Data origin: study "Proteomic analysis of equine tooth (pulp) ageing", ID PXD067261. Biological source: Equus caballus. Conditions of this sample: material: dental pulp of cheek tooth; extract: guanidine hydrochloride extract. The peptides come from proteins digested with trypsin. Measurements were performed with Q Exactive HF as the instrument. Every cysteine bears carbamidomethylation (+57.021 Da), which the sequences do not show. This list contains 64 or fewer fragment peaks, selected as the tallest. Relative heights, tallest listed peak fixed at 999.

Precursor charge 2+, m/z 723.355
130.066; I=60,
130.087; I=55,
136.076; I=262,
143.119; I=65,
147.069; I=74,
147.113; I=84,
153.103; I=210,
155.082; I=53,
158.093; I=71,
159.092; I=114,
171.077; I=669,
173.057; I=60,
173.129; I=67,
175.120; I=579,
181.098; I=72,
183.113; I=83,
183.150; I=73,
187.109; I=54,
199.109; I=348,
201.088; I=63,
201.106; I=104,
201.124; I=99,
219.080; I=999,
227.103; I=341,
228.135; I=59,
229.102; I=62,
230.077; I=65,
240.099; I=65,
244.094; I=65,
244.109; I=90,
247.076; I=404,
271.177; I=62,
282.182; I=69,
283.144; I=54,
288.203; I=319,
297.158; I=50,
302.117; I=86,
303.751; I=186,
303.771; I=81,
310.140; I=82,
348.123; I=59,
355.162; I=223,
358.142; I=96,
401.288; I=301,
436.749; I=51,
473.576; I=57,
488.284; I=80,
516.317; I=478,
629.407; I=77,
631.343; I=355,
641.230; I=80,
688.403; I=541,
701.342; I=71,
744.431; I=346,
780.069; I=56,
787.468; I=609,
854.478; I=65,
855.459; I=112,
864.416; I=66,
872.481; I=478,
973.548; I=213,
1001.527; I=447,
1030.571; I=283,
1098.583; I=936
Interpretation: DMTPEQLDDILR, almost certain
Mods: none
Chemical formula: C60H100N16O23S
Monoisotopic mass: 1444.6868 Da
Cleavages seen: 10 of 11
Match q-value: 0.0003
Protein: Sodium/potassium-transporting ATPase subunit alpha-1 (ATP1A1, P18907)
Protein positions: 670-681
Protein's organism: Equus caballus
Order not shown by the fragments: D1-M2
Fragment annotation: 158.093 y1-NH3 | 175.120 y1 | 181.098 int(TP-H2O) | 199.109 int(TP) | 219.080 a2 | 227.103 int(PE) | 247.076 b2 | 271.177 y2-NH3 | 288.203 y2 | 348.123 b3 | 355.162 int(PEQ) | 401.288 y3 | 436.749 y7^2 | 516.317 y4 | 631.343 y5 | 744.431 y6 | 854.478 y7-H2O | 855.459 y7-NH3 | 872.481 y7 | 1001.527 y8 | 1098.583 y9
Likely interfering peptide: AGDGDGWVSLAELR (2+), giving 244.094 b3 | 488.284 y4 | 688.403 y6 | 787.468 y7 | 973.548 y8 | 1030.571 y9